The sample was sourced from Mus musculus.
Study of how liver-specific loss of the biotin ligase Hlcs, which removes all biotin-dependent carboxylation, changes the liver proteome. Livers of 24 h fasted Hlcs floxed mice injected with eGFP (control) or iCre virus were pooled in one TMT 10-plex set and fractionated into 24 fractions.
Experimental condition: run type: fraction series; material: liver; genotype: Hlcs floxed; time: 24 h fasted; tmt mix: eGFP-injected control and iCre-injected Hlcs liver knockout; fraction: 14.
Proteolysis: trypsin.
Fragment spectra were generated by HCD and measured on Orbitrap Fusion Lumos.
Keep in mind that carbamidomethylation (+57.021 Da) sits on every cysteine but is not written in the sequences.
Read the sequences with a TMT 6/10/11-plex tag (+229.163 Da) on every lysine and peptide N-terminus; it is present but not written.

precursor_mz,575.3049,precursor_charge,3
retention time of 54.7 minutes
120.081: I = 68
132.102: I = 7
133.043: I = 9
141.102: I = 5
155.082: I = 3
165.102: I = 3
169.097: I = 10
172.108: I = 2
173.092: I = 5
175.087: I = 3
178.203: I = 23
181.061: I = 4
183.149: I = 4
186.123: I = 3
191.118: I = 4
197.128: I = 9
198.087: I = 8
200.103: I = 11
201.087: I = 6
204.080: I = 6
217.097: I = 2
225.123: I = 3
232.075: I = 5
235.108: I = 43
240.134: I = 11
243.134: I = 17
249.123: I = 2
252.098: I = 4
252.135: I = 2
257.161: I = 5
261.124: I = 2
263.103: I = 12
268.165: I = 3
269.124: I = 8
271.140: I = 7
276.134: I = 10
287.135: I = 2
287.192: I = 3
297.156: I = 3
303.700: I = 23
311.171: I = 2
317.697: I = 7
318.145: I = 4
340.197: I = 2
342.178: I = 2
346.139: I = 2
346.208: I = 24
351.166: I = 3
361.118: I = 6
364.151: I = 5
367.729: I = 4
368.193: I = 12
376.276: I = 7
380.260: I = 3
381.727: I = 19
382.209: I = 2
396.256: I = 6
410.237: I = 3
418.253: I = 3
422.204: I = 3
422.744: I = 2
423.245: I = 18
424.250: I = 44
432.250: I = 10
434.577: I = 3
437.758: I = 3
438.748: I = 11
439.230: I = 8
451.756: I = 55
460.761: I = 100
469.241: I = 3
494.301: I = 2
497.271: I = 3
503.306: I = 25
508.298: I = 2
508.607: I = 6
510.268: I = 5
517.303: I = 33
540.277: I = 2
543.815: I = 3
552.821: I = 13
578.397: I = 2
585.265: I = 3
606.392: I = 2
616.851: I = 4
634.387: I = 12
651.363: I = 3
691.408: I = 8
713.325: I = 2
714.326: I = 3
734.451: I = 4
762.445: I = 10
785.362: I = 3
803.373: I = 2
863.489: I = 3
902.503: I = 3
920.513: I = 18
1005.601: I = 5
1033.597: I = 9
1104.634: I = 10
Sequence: GHPLGATGLAQCAEL
Reliability: 99%
Formula: C71[13C]4H123N20[15N]O23S | Calculated monoisotopic mass: 1722.8926 Da | Mass error: +0.2 ppm | Matched intensity: 55% | Backbone bonds with an ion: 11 of 14 | Source protein: Sterol carrier protein 2 (Scp2, P32020) | Taxon: Mus musculus | Order not fixed by the main ion series: P3-L4, C12-E14
Annotation: 132.10 y1; 287.19 b1; 424.25 b2; 634.39 b4; 317.70 b4 2+; 691.41 b5; 346.21 b5 2+; 762.45 b6; 381.73 b6 2+; 863.49 b7; 432.25 b7 2+; 920.51 b8; 460.76 b8 2+; 1033.60 b9; 517.30 b9 2+; 1104.63 b10; 552.82 b10 2+; 616.85 b11 2+; 243.13 y2-H2O; 423.25 b7-H2O 2+; 902.50 b8-H2O; 451.76 b8-H2O 2+; 508.30 b9-H2O 2+; 543.82 b10-H2O 2+; 396.26 a2; 606.39 a4; 734.45 a6; 1005.60 a9; 155.08 int AT-H2O; 172.11 int AQ-CO; 173.09 int AT; 200.10 int AQ; 201.09 int AE; 204.08 int CA-CO; 232.08 int CA; 268.17 int PLG; 287.14 int GATG; 361.12 int CAE; 497.27 int PLGATG; 133.04 imm C(cam)